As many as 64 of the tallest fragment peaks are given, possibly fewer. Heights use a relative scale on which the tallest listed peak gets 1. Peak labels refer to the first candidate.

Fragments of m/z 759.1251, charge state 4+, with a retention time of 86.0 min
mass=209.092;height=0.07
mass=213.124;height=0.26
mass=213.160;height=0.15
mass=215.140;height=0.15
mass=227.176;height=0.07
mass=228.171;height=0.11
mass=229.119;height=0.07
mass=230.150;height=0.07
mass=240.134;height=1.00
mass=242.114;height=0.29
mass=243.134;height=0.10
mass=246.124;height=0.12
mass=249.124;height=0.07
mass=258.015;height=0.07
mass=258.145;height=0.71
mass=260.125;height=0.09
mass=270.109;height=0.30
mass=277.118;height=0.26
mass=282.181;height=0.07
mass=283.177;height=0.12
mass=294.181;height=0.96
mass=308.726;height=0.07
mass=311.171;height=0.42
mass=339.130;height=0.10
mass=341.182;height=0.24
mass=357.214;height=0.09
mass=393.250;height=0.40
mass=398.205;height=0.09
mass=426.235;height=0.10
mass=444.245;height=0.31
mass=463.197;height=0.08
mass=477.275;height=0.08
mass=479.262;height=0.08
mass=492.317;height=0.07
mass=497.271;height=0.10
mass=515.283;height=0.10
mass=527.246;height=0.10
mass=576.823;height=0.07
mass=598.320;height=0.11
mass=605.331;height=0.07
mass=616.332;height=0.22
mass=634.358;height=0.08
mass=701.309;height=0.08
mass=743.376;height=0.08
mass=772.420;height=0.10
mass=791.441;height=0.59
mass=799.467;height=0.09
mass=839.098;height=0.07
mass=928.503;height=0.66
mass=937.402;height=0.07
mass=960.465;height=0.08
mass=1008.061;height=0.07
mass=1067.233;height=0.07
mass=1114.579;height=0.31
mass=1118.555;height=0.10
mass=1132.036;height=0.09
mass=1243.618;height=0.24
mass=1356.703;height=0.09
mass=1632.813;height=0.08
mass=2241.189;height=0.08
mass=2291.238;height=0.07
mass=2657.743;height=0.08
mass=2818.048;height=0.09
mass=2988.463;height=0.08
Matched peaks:
y2: 294.181
y3: 393.250
y4: 492.317
y7: 791.441
y8: 928.503
y9: 1114.579
y10: 1243.618
y11: 1356.703
y12++: 743.376
y13: 1632.813
b3: 258.145
b6: 515.283
b8: 772.420
b3-H2O: 240.134
b4-H2O: 311.171
b5-H2O: 398.205
b6-H2O: 497.271
b9-H2O++: 426.235
a3: 230.150
internal-EL-CO: 215.140
internal-VK: 228.171
internal-TAS-H2O: 242.114
internal-EL: 243.134
internal-FE-CO: 249.124
internal-TAS: 260.125
internal-PGD: 270.109
internal-FE: 277.118
internal-VKE: 357.214
internal-SVKE: 444.245
internal-WFE: 463.197
Sequence: GVTASVKEPGDSSWFELEWHGNQVVFK
Confidence in the match: confident
PTMs: none | Molecular formula: C139H201N35O42 | Monoisotopic mass: 3032.4668 Da | Matched intensity: 71% | Bonds covered: 13 of 26 | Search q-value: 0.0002 | Precursor neutral mass: 3032.471 Da | Order taken from the database: G1-T3, A4-V6, K7-E8, P9-W14, G21-Q23, F26-K27

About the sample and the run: Digested with trypsin. Data acquired on Q Exactive.